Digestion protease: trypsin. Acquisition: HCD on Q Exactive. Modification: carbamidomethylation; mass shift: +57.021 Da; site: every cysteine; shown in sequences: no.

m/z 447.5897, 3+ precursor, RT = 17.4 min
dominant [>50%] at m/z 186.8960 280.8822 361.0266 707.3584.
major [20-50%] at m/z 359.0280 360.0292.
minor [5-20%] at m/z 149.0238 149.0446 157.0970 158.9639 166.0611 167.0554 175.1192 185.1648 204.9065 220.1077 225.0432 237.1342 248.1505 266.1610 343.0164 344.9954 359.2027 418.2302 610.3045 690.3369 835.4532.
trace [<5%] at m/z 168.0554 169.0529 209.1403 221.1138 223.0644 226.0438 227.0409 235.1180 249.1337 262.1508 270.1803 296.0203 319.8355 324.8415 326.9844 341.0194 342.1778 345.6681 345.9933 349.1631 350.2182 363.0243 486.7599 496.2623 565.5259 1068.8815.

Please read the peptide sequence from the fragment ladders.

With m/z 447.5897 and charge 3+, the precursor has a neutral mass of 1339.747 Da.

For the y series, read from the C-terminus and start from water plus a proton (19.018):
y1 175.1192: +156.1014 = R
y2 262.1508: +87.0316 = S
y3 359.2027: +97.0519 = P
y4 496.2623: +137.0596 = H
y5 610.3045: +114.0422 = N
y6 707.3584: +97.0539 = P
y7 835.4532: +128.0948 = K
Interval from the last y ion to the full peptide (MH+): 505.30 = a stretch that the mass alone does not identify

Here is the b series, read from the N-terminus and starting from a proton (1.007):
b 157.0970: +156.0897 = a gap (could be R, or G + V, in either order)
b 270.1803: +113.0833 = L/I

Across the two ladders, b 270.1803 to the complement of y 835.4532: 236.13 = a gap (could be H + V, in either order)

Sequence with mass gaps: <156.0897>L<236.13>KPNHPSR. Each L may be isoleucine.

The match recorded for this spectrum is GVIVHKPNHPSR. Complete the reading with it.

- GV: calculated 156.090, observed 156.0897
- VH: calculated 236.127, observed 236.13
Its calculated mass is 1339.747 Da, and the precursor gives 1339.747.

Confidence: secure
Ions assigned: b2+ 157.0970 | y1+ 175.1192 | y2+ 262.1508 | b3+ 270.1803 | y3-NH3+ 342.1778 | y6-NH3++ 345.6681 | internal-PNH 349.1631 | internal-IVH 350.2182 | y3+ 359.2027 | y7++ 418.2302 | y8++ 486.7599 | y4+ 496.2623 | y5+ 610.3045 | y6-NH3+ 690.3369 | y6+ 707.3584 | y7+ 835.4532